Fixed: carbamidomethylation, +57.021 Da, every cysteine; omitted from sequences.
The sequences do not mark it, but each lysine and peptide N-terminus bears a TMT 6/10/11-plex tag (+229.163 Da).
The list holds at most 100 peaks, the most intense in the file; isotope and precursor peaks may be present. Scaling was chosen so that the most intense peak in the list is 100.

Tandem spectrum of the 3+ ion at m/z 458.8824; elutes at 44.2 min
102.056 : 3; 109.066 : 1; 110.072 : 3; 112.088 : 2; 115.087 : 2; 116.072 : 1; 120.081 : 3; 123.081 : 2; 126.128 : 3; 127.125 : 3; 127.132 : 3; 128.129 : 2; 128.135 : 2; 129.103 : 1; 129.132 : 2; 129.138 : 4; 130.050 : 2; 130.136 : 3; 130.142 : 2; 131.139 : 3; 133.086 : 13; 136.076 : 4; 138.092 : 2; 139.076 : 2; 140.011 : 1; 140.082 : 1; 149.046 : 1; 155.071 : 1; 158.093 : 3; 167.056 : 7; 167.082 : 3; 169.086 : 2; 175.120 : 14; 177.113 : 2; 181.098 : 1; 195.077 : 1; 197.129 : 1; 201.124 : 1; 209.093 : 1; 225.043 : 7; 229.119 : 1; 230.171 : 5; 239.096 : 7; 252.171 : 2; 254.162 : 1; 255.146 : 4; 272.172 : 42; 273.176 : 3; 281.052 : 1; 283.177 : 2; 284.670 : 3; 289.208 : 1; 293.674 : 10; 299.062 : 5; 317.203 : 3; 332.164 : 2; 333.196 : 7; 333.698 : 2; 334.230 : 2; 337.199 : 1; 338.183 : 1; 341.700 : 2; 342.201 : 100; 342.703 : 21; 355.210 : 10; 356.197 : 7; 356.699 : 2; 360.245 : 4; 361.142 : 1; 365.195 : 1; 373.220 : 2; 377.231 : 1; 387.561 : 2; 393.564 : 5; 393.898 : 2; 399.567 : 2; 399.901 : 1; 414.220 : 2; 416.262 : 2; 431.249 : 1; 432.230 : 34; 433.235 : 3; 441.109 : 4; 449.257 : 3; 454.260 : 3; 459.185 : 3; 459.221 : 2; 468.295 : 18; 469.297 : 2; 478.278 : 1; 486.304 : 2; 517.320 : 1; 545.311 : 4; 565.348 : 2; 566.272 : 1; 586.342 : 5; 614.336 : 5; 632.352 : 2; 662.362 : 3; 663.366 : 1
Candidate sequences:
  SDIS[+79.9663]PLT[+79.9663]PR (99%)
Modified residues: phosphorylation on S4 and phosphorylation on T7 | Theoretical neutral mass: 1373.6196 Da | Precursor error: +4.2 ppm | Explained intensity: 39% | Backbone bonds with an ion: 7 of 8 | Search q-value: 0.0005 | Protein: Microtubule-associated protein 1B (Map1b, P14873) | Position in protein: 1778-1786 | Precursor neutral mass: 1373.625 Da | Residues the ladder does not order: L6-T7
Peak identities:
y1: 175.120
y2: 272.172
y4: 566.272
y5++: 332.164
b1: 317.203
b2: 432.230
b3: 545.311
y1-NH3: 158.093
y2-H2O: 254.162
y2-NH3: 255.146
y3-H3PO4: 355.210
y4-H3PO4: 468.295
y5-H3PO4: 565.348
y5-H3PO4++: 283.177
b2-H2O: 414.220
b4-H3PO4: 614.336
a1: 289.208
a3: 517.320
imm R-NH3: 112.088
intact tag: 230.171
tag reporter: 126.128
tag reporter: 127.125
tag reporter: 127.132
tag reporter: 128.129
tag reporter: 128.135
tag reporter: 129.132
tag reporter: 129.138
tag reporter: 130.136
tag reporter: 130.142
tag reporter: 131.139
y2 13C: 273.176
b2 13C: 433.235
y4-H3PO4 13C: 469.297

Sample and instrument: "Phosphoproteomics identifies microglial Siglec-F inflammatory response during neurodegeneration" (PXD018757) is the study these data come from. The specimen is from Mus musculus. The sample: method: TMT labelled, phosphopeptide enrichment, LC-MS/MS. Peptides were generated by digestion with trypsin. Fragmentation mode: HCD.